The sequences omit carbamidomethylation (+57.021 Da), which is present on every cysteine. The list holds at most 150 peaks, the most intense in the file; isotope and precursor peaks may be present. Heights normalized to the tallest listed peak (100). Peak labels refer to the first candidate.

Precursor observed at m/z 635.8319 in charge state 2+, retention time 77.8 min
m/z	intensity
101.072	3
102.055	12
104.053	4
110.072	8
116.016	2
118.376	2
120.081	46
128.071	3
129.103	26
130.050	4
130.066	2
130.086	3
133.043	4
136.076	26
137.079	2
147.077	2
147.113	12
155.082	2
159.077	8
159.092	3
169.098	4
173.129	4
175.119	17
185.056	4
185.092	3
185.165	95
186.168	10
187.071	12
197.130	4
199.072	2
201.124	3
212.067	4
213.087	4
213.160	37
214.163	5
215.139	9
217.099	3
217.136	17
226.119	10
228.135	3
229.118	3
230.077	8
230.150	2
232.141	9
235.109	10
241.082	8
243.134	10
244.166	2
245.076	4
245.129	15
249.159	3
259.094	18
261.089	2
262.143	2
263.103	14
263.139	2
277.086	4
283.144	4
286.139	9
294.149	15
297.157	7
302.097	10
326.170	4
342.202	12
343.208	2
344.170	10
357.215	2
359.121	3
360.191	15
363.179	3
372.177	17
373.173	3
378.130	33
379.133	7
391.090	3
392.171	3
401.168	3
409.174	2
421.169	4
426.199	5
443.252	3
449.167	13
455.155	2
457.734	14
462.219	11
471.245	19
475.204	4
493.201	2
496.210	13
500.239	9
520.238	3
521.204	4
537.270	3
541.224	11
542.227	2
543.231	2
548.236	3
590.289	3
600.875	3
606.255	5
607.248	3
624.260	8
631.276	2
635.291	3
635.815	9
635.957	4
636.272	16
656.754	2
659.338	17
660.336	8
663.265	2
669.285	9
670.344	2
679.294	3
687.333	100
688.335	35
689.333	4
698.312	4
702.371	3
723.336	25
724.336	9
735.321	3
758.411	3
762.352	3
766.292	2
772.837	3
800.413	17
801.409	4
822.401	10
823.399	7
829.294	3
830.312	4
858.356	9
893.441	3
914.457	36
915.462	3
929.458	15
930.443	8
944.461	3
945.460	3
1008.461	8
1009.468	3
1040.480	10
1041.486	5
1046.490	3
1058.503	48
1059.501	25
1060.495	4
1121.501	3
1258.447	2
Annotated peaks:
147.113 → y1
262.143 → y2
462.219 → y4
687.333 → y6
344.170 → y6 2+
800.413 → y7
929.458 → y8
1058.503 → y9
213.160 → b2
342.202 → b3
471.245 → b4
129.103 → y1-H2O
130.086 → y1-NH3
373.173 → y3-H2O
185.165 → a2
443.252 → a4
297.157 → int(PQA)
372.177 → int(IEE)
426.199 → int(PQAE)
541.224 → int(PQAED)
101.072 → immonium Q
102.055 → immonium E
186.168 → a2 isotope
214.163 → b2 isotope
343.208 → b3 isotope
542.227 → int(PQAED) isotope
688.335 → y6 isotope
689.333 → y6 2nd isotope
801.409 → y7 isotope
1059.501 → y9 isotope
1060.495 → y9 2nd isotope
First choice: VIEEIPQAEDK
P(correct): 99%
Lower-ranked matches: n/a
PTMs: none; Monoisotopic mass: 1269.6452 Da; Bond coverage: 7 of 10; Species: Homo sapiens; Observed mass: 1269.649 Da; Order not fixed by the main ion series: V1-I2, P6-Q7, A8-E9

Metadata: Source species: Homo sapiens. Sample details: material: colorectal tissue, microdissected cells (FFPE); clinical group: adenoma. Cleavage enzyme: trypsin. Fragmented by HCD.